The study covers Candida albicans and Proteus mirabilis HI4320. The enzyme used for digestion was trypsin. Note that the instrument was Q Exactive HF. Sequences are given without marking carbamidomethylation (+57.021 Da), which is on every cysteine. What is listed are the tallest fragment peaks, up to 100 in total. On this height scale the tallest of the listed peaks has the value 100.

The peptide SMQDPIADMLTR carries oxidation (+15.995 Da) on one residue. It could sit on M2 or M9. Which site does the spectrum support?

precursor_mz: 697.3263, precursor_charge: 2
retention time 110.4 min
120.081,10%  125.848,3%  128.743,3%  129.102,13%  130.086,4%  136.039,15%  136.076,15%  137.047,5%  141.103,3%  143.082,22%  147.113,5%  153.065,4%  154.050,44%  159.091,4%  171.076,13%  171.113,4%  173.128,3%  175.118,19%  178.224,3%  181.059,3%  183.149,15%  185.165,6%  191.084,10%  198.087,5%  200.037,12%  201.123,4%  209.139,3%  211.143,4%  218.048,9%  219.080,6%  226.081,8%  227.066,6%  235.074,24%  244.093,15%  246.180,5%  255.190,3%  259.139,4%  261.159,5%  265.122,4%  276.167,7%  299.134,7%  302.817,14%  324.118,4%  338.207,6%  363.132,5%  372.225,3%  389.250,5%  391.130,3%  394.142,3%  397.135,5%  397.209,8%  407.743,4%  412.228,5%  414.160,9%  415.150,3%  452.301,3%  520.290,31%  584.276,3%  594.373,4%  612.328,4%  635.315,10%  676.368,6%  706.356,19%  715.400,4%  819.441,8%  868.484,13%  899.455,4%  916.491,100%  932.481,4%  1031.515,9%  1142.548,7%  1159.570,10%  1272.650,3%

The answer is M2, corresponding to SM[+15.9949]QDPIADMLTR. On the basis of b2 at 235.074, y4 at 520.290 and y8 at 916.491, the site that fits is M2, not M9.

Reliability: 99%
Interpreted peaks: 171.076 (b2-CH4SO), 175.118 (y1), 235.074 (b2), 259.139 (y2-NH3), 276.167 (y2), 299.134 (b3-CH4SO), 363.132 (b3), 372.225 (y3-NH3), 389.250 (y3), 391.130 (int M[+15.9949]QD), 397.209 (int DPIA), 414.160 (b4-CH4SO), 520.290 (y4), 635.315 (y5), 706.356 (y6), 819.441 (y7), 899.455 (y8-NH3), 916.491 (y8), 1031.515 (y9), 1142.548 (y10-NH3), 1159.570 (y10)